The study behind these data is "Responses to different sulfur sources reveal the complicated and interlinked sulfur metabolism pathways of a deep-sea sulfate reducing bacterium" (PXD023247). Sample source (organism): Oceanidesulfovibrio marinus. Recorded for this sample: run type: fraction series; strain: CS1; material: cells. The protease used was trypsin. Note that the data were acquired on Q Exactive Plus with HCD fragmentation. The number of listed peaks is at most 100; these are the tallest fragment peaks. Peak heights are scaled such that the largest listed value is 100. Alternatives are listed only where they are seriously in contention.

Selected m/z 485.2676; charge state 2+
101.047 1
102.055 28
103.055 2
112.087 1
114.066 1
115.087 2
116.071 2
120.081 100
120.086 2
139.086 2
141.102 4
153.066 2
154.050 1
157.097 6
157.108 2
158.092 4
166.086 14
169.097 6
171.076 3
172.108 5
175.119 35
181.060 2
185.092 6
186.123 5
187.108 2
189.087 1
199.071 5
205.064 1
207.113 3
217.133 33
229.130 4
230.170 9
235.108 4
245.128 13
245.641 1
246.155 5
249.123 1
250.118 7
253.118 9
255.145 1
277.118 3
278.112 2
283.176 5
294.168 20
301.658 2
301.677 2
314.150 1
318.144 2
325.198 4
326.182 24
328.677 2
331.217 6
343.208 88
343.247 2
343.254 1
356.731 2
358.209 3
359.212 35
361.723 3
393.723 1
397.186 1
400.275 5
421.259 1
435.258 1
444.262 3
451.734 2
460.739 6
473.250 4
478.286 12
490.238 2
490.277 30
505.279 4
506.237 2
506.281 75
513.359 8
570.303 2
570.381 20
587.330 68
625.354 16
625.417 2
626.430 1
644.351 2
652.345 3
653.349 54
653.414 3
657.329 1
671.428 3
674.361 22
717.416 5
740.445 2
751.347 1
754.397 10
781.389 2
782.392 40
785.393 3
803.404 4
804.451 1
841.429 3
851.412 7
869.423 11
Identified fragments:
166.086 → y1 +F
253.118 → y2 +S
343.254 → b1 +[TMT6plex]-L
400.275 → b2 +G
513.359 → b3 +I
570.381 → b4 +G
717.416 → b5 +M[Oxidation]
804.451 → b6 +S
235.108 → y2-H2O
653.414 → b5-CH4SO
740.445 → b6-CH4SO
120.081 → immonium F
230.170 → whole tag
Rank 1: [TMT6plex]-LGIGM[Oxidation]SF
Conf.: favoured